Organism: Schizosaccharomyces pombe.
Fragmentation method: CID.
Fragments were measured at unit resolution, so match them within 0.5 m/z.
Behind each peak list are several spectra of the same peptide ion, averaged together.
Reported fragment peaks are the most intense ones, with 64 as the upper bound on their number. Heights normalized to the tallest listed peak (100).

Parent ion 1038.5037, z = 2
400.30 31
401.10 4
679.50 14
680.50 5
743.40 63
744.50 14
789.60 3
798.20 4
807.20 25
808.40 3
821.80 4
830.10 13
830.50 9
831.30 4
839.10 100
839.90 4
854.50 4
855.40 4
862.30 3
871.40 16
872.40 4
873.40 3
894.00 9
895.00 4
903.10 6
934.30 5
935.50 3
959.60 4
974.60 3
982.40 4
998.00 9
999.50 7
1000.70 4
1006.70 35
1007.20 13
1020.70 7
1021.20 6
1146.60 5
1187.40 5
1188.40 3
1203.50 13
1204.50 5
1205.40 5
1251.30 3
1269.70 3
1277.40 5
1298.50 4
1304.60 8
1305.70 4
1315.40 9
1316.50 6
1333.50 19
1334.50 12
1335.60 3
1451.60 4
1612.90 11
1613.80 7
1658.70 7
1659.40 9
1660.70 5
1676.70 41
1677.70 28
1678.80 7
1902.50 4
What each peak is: y6 (743.40), y7 (871.40), y8 (999.50), y9 (1146.60), y10 (1203.50), y11 (1304.60), y12 (1451.60), y14 (1676.70), y14(2+) (839.10), y15(2+) (903.10), y16(2+) (959.60), b12 (1333.50), y7-NH3 (854.50), y8-NH3 (982.40), y14-H2O(2+) (830.10), y15-H2O(2+) (894.00), b8-H2O (855.40), b11-H2O (1187.40), b12-H2O (1315.40), y3 or b4 (400.30), y6 iso1 (744.50), y7 iso1 (872.40), y10 iso1 (1204.50), y11 iso1 (1305.70), b12 iso1 (1334.50), y14 iso1 (1677.70)
Possible peptides: {"TGLQPQM(+15.99)TGFQQPM(+15.99)VPQR": "99%"}
Chemical formula: C88H142N26O28S2
Theoretical neutral mass: 2074.9928 Da
Share of listed intensity explained: 63%
Bond coverage: 10 of 17
Organism: Schizosaccharomyces pombe
Order taken from the database: T1-G2, P5-Q6, P13-R18